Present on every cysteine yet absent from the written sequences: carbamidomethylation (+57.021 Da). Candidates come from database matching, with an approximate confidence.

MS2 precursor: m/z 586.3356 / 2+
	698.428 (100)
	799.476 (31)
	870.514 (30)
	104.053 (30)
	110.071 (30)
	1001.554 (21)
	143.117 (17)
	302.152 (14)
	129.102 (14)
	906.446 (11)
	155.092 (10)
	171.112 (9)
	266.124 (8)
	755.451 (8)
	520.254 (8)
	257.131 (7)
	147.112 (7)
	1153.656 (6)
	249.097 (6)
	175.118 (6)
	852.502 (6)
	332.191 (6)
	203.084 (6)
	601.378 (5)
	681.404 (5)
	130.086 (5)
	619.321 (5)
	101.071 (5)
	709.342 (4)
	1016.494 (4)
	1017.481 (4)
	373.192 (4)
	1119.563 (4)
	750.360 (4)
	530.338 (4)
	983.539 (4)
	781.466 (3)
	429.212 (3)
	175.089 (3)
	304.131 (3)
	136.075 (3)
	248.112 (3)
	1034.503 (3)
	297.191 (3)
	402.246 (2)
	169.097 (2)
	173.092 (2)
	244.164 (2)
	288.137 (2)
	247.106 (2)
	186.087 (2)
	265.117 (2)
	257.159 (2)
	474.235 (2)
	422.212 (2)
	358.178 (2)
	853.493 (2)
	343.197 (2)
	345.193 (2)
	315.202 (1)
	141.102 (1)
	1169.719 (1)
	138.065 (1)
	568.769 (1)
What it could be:
1. GLMATPAKLNR (99%)
Mods: none | Chemical formula: C50H90N16O14S | Calculated monoisotopic mass: 1170.6543 Da | Precursor error: +2.0 ppm | Explained intensity: 63% | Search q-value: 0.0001 | Observed mass: 1170.657 Da | Order taken from the database: G1-L2, L9-N10
Annotation: 104.053 = imm. M, 141.102 = internal-PA-CO, 143.117 = a2, 169.097 = internal-PA, 171.112 = b2, 173.092 = internal-AT, 175.089 = internal-MA-CO, 175.118 = y1, 203.084 = internal-MA, 297.191 = internal-PAK, 302.152 = b3, 304.131 = internal-MAT, 345.193 = a4, 373.192 = b4, 402.246 = y3, 474.235 = b5, 530.338 = y4, 601.378 = y5, 681.404 = y6-NH3, 698.428 = y6, 781.466 = y7-H2O, 799.476 = y7, 852.502 = y8-H2O, 853.493 = y8-NH3, 870.514 = y8, 983.539 = y9-H2O, 1001.554 = y9

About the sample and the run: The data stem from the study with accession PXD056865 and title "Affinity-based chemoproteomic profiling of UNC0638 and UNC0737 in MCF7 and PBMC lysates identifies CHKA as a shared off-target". Species: Homo sapiens. Conditions of this sample: strain: peripheral blood mononuclear cells; material: whole cell lysate; extract: affinity pull-down on immobilised UNC0965 (biotinylated UNC0638). Proteins were subjected to digestion with trypsin. MS used: Q Exactive. Charge deconvolution was applied to those fragments whose charge was readable.